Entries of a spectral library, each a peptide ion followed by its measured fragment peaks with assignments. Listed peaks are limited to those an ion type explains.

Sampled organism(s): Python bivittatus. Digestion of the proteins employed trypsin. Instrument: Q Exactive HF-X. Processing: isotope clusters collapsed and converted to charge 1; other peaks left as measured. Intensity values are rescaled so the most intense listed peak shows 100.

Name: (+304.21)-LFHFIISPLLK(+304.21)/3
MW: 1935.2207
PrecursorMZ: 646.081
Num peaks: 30
110.072 31 immonium H
120.081 19 immonium F
157.097 1 int. SP-CO
183.149 5 int. PL-CO
185.092 1 int. SP
201.124 1 int. IS
211.144 4 int. PL
233.165 3 int. FI-CO
261.160 2 int. FI
298.176 3 int. ISP
305.214 3 cleaved tag
387.774 2 y4^2
390.303 1 a1
418.298 9 b1
451.320 23 y1
537.373 2 a2
564.404 20 y2
565.367 37 b2
674.430 14 a3
677.488 6 y3
702.425 100 b3
774.541 27 y4
821.499 12 a4
849.493 56 b4
861.572 15 y5
934.582 10 a5
962.577 15 b5
974.657 6 y6
1075.662 4 b6
1144.684 4 b7-H2O
Posterior probability: 0.99

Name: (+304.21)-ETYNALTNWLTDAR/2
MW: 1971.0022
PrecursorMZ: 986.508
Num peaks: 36
136.076 3 immonium Y
158.092 2 y1-NH3
159.092 4 immonium W
175.119 10 y1
229.129 2 y2-NH3
246.156 44 y2
305.214 6 cleaved tag
361.183 1 y3
406.262 4 a1
434.257 14 b1
462.230 2 y4
535.304 5 b2
575.314 2 y5
670.374 2 a3
698.368 3 b3
761.394 3 y6
812.410 7 b4
855.454 2 a5
875.436 3 y7
883.448 10 b5
976.484 4 y8
996.533 7 b6
1079.567 2 b7-H2O
1089.568 5 y9
1097.581 3 b7
1160.605 5 y10
1193.605 1 b8-H2O
1211.621 5 b8
1257.620 1 y11-NH3
1274.651 5 y11
1397.706 4 b9
1437.710 5 y12
1510.784 2 b10
1538.760 11 y13
1726.860 5 b12
1972.008 100 parent
Posterior probability: 0.99

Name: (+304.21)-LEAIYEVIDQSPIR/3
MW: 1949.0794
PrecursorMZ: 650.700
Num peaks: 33
136.076 75 immonium Y
175.119 13 y1
201.123 2 int. EV-CO
211.145 5 int. PI
229.118 6 int. EV
265.118 6 int. YE-CO
293.113 24 int. YE
305.214 4 cleaved tag
368.229 9 y3-NH3
385.255 16 y3
390.304 3 a1
418.298 10 b1
455.262 2 y4-NH3
472.287 15 y4
547.341 24 b2
582.336 7 y5-H2O
583.318 6 y5-NH3
590.383 5 a3
600.346 40 y5
618.378 86 b3
698.348 3 y6-NH3
703.468 8 a4
715.373 54 y6
731.462 100 b4
828.457 59 y7
866.531 3 a5
894.525 25 b5
927.524 15 y8
1023.567 43 b6
1038.551 3 y9-H2O
1056.569 23 y9
1122.636 6 b7
1219.630 16 y10
Posterior probability: 0.99

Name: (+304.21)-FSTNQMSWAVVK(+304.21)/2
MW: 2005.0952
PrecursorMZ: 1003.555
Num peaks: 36
120.081 3 immonium F
159.092 11 immonium W
305.214 23 cleaved tag
424.288 12 a1
451.320 85 y1
452.283 36 b1
539.315 15 b2
550.389 58 y2
640.362 10 b3
649.457 30 y3
720.494 34 y4
754.407 17 b4
854.469 6 a5
882.464 40 b5
906.573 17 y5
985.507 5 a6
993.607 21 y6
1013.504 32 b6
1072.537 3 a7
1082.523 13 b7-H2O
1100.536 33 b7
1124.646 12 y7
1252.705 4 y8
1258.621 11 a8
1268.605 20 b8-H2O
1286.615 16 b8
1339.642 3 b9-H2O
1340.630 4 b9-NH3
1357.654 38 b9
1366.748 4 y9
1439.695 3 b10-NH3
1456.722 31 b10
1467.793 4 y10
1554.826 4 y11
1555.792 19 b11
2006.105 100 parent
Posterior probability: 0.99